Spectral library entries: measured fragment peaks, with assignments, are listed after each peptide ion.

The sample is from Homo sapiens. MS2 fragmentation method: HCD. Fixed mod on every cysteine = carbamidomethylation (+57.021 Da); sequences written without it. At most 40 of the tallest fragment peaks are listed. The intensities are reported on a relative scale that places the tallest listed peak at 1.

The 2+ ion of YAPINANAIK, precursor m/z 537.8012
(842.488, 0.033)
(840.493, 0.361) y(8)
(743.440, 0.252) y(7)
(704.016, 0.016)
(694.383, 0.028)
(630.356, 0.673) y(6)
(614.334, 0.017)
(613.322, 0.026)
(581.304, 0.147) int PINANA
(564.279, 0.102)
(555.286, 0.024)
(516.313, 0.097) y(5)
(510.265, 0.022) int PINAN
(456.263, 0.036)
(445.278, 0.029) y(4)
(420.750, 1.000) y(8)++
(396.225, 0.028) int APIN
(371.168, 0.106) int NANA
(369.226, 0.020)
(343.208, 0.016)
(331.237, 0.051) y(3)
(325.186, 0.068) int PIN
(262.328, 0.015)
(260.197, 0.061) y(2)
(257.125, 0.022) int ANA
(235.107, 0.170) b(2)
(211.144, 0.292) int PI
(207.113, 0.691) a(2)
(183.149, 0.792) int PI-CO
(175.119, 0.030)
(169.097, 0.017) int AP
(147.113, 0.214) y(1)
(139.551, 0.015)
(136.076, 0.769) Imm-Y
(130.086, 0.121) y(1)-NH3
(129.102, 0.108) y(1)-H2O
(120.081, 0.076)
(110.072, 0.028)
(86.097, 0.341) Imm-L/I
(84.081, 0.075) Imm-K-NH3
Confidence: 99%

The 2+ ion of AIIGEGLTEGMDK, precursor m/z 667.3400
(1149.549, 0.456) y(11)
(1131.534, 0.034) y(11)-H2O
(1036.465, 1.000) y(10)
(1018.450, 0.059) y(10)-H2O
(979.443, 0.204) y(9)
(961.430, 0.051) y(9)-H2O
(850.399, 0.440) y(8)
(793.376, 0.097) y(7)
(680.293, 0.290) y(6)
(579.247, 0.100) y(5)
(575.276, 0.091) y(11)++
(566.275, 0.036) y(11)-H2O++
(561.238, 0.028) y(5)-H2O
(519.315, 0.078)
(450.203, 0.236) y(4)
(393.180, 0.035) y(3)
(371.194, 0.053)
(359.029, 0.091)
(357.178, 0.047) int IGEG
(355.236, 0.043) b(4)
(355.070, 0.035)
(329.182, 0.027)
(300.156, 0.070) int IGE
(298.213, 0.052) b(3)
(262.141, 0.079) y(2)
(258.108, 0.031)
(253.191, 0.035)
(244.094, 0.034) int GEG
(242.150, 0.038)
(199.181, 0.036)
(187.072, 0.038) int GE
(185.129, 0.527) b(2)
(171.113, 0.127) int IG
(157.134, 0.660) a(2)
(147.113, 0.061) y(1)
(143.119, 0.031) int IG-CO
(136.076, 0.029)
(130.087, 0.040) y(1)-NH3
(129.103, 0.054) y(1)-H2O
(120.082, 0.027)
Confidence: 99%

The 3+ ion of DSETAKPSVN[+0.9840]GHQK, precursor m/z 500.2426
(867.431, 0.608) y(8)
(721.352, 0.228)
(720.355, 0.110)
(648.831, 0.325) y(12)++
(639.827, 0.212) y(12)-H2O++
(628.196, 0.086)
(620.302, 0.105)
(585.292, 0.115)
(584.303, 0.640)
(533.786, 0.110) y(10)++
(498.268, 0.143) y(9)++
(493.602, 0.113)
(492.257, 0.141)
(491.248, 0.154)
(471.246, 0.166)
(469.254, 0.135) y(4)
(467.718, 0.233)
(434.217, 0.166) y(8)++
(426.887, 0.105)
(373.209, 0.123)
(363.747, 0.107)
(314.099, 0.177) b(3)-H2O
(292.643, 0.074) y(5)++
(275.172, 0.083) y(2)
(274.187, 0.083)
(250.119, 0.181)
(218.150, 0.094)
(217.082, 0.081) int SE
(203.066, 0.304) b(2)
(200.140, 0.160) int AK
(199.071, 0.075) int SE-H2O
(185.056, 0.154) b(2)-H2O
(175.119, 0.100)
(175.071, 0.541) a(2)
(147.113, 0.224) y(1)
(136.076, 0.127)
(130.087, 0.100) y(1)-NH3
(130.050, 0.148)
(129.102, 1.000) y(1)-H2O
(110.072, 0.128) Imm-H
Confidence: 99%

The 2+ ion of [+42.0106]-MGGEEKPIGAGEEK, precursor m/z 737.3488
(1300.634, 0.105) y(13)
(1144.518, 0.108)
(1000.531, 0.419)
(947.540, 0.158)
(928.508, 0.175) y(9)
(898.004, 0.176)
(897.499, 0.109)
(822.943, 0.095)
(800.415, 1.000) y(8)
(782.407, 0.133) y(8)-H2O
(728.342, 0.137) precursor-H2O++
(701.390, 0.317)
(701.058, 0.094)
(650.823, 0.292) y(13)++
(590.278, 0.321) y(6)
(588.299, 0.359)
(462.220, 0.145) y(4)
(456.294, 0.303)
(417.144, 0.174) b(4)
(373.135, 0.157) int GGEE
(344.145, 0.143)
(329.192, 0.187)
(308.172, 0.164)
(288.101, 0.214) b(3)
(276.155, 0.209) y(2)
(259.091, 0.144) int EE
(258.145, 0.236) y(2)-H2O
(244.093, 0.313) int GGE
(240.134, 0.273)
(231.079, 0.161) b(2)
(215.103, 0.213)
(209.103, 0.326)
(175.119, 0.191)
(174.058, 0.155) b(1)
(147.113, 0.257) y(1)
(146.063, 0.167) a(1)
(130.086, 0.122) y(1)-NH3
(129.102, 0.495) y(1)-H2O
(115.051, 0.090) int GG
(102.055, 0.165) Imm-E
Confidence: 99%

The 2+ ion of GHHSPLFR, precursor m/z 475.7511
(756.414, 1.000) y(6)
(739.396, 0.082)
(738.403, 0.119) y(6)-H2O
(629.339, 0.066)
(619.355, 0.821) y(5)
(602.333, 0.051) y(5)-NH3
(601.344, 0.047) y(5)-H2O
(594.278, 0.044)
(589.345, 0.036)
(532.324, 0.521) y(4)
(515.297, 0.081) y(4)-NH3
(466.746, 0.029) precursor-H2O++
(458.232, 0.636)
(449.227, 0.105)
(447.240, 0.043) y(7)++
(419.177, 0.042) b(4)
(384.141, 0.050)
(378.711, 0.186) y(6)++
(369.705, 0.203) y(6)-H2O++
(332.146, 0.067) b(3)
(322.187, 0.035) y(2)
(314.135, 0.465) b(3)-H2O
(305.160, 0.077) y(2)-NH3
(298.176, 0.030) int SPL
(297.109, 0.069)
(275.125, 0.032) int HH
(269.114, 0.030)
(225.098, 0.181) int HS
(211.144, 0.034) int PL
(195.088, 0.791) b(2)
(180.077, 0.032)
(178.061, 0.300)
(175.119, 0.188) y(1)
(167.093, 0.308) a(2)
(166.061, 0.028)
(158.092, 0.040) y(1)-NH3
(150.066, 0.091)
(122.071, 0.124)
(120.081, 0.050) Imm-F
(110.071, 0.356) Imm-H
Confidence: 99%